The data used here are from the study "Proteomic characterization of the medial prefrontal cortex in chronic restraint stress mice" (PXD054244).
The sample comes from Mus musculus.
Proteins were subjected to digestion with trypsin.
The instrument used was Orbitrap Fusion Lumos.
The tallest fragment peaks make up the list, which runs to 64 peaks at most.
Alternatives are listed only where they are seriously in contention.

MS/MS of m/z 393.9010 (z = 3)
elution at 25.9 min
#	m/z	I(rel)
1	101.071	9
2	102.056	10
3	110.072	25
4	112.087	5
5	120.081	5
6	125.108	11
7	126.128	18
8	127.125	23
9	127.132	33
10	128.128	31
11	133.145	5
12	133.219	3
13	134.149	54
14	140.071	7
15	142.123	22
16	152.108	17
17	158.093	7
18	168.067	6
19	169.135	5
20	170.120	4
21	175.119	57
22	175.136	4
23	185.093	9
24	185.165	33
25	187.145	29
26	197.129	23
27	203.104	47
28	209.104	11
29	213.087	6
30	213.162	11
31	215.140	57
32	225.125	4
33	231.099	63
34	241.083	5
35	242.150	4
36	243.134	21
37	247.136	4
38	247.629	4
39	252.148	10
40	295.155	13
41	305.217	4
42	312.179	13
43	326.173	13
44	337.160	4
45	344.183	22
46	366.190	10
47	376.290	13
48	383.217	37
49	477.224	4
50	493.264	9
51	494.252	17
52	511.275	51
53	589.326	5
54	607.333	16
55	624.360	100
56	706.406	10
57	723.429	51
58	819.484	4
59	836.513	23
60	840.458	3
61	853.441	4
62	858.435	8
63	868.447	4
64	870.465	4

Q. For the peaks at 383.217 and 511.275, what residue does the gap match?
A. The peaks are 128.058 apart, matching glutamine (Q) with residue mass 128.059.

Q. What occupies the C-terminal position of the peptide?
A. R = arginine.

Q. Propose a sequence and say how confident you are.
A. LTELVLQAHR (confident, 99%)

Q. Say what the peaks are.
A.
101.07: imm. Q
102.06: imm. E
110.07: imm. H
112.09: imm. R-NH3
158.09: y1-NH3
175.12: y1
185.17: int. LV-CO
187.15: a2
197.13: b2-H2O
203.10: int. TE-CO
209.10: int. AH
213.09: int. TE-H2O
213.16: int. LV
215.14: b2
225.13: int. EL-H2O
231.10: int. TE
242.15: int. LQ
243.13: int. EL
247.63: y4-NH3++
295.16: y2-NH3
312.18: y2
326.17: b3-H2O
337.16: int. QAH
344.18: b3
366.19: y3-NH3
383.22: y3
493.26: y4-H2O
494.25: y4-NH3
511.28: y4
607.33: y5-NH3
624.36: y5
706.41: y6-NH3
723.43: y6
819.48: y7-NH3
836.51: y7